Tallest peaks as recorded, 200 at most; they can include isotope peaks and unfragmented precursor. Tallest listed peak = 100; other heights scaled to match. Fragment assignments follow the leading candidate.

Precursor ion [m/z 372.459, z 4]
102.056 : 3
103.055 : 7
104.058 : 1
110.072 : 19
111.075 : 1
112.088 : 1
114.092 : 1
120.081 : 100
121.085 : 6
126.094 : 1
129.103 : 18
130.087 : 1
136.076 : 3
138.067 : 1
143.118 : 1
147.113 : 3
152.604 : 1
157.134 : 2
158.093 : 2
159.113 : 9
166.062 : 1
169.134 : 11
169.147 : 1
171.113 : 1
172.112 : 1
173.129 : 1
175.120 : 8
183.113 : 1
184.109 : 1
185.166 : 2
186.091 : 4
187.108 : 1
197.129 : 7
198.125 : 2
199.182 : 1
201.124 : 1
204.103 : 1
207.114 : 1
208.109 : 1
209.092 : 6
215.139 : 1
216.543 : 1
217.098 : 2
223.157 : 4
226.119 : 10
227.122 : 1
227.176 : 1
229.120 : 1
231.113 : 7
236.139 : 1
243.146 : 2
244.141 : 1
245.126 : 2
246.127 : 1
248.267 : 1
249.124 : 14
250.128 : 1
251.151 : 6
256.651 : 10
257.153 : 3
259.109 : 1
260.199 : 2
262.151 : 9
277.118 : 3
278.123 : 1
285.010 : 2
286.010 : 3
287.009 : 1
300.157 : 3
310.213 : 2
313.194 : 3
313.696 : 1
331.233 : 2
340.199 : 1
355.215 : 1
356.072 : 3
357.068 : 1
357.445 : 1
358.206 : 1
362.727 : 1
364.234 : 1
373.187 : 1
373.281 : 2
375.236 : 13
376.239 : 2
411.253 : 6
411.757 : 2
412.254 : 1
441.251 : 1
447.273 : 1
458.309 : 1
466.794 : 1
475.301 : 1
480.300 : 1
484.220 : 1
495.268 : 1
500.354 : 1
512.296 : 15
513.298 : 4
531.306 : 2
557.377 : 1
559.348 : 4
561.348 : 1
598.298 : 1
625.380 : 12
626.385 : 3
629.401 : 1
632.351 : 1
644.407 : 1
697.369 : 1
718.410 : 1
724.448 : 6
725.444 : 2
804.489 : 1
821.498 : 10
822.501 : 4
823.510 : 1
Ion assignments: 120.081 (immonium F); 110.072 (immonium H); 512.296 (y4+); 249.124 (a2+); 375.236 (y3+); 625.380 (y5+); 169.134 (PV-CO internal); 821.498 (y7+); 256.651 (y4++); 262.151 (y2+); 175.120 (y1+); 197.129 (PV internal); 411.253 (y7++); 251.151 (IH internal); 121.085 (immonium F 13C); 724.448 (y6+); 223.157 (IH-CO internal); 513.298 (y4+ 13C); 822.501 (y7+ 13C); 277.118 (b2+); 626.385 (y5+ 13C); 313.194 (y5++); 102.056 (immonium E); 257.153 (y4++ 13C); 243.146 (NK internal); 411.757 (y7++ 13C); 376.239 (y3+ 13C); 158.093 (y1-NH3+); 245.126 (y2-NH3+); 310.213 (PVI internal); 250.128 (a2+ 13C); 259.109 (b2-H2O+); 475.301 (y8++); 495.268 (y4-NH3+); 362.727 (y6++); 447.273 (PVIH internal); 111.075 (immonium H 13C); 466.794 (y8-NH3++); 313.696 (y5++ 13C); 173.129 (IS-CO internal); 278.123 (b2+ 13C); 823.510 (y7+ 13C2); 244.141 (y2-H2O+); 358.206 (y3-NH3+); 364.234 (IHI internal); 201.124 (IS internal); 340.199 (NKP internal); 355.215 (y9+++); 183.113 (IS-H2O internal); 112.088 (immonium R-NH3)
Proposed peptide: FEFNKPVIHISR
How sure: 99%
Other possibilities: none found
Mods: none | Bond coverage: 10 of 11 | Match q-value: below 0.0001 | Protein's organism: Neurospora crassa | Precursor neutral mass: 1485.807 Da | Residues the ladder does not order: F1-E2

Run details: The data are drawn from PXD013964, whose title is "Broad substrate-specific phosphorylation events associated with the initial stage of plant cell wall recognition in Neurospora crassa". Origin (species): Neurospora crassa. enzyme=trypsin. Acquisition was done on Q Exactive.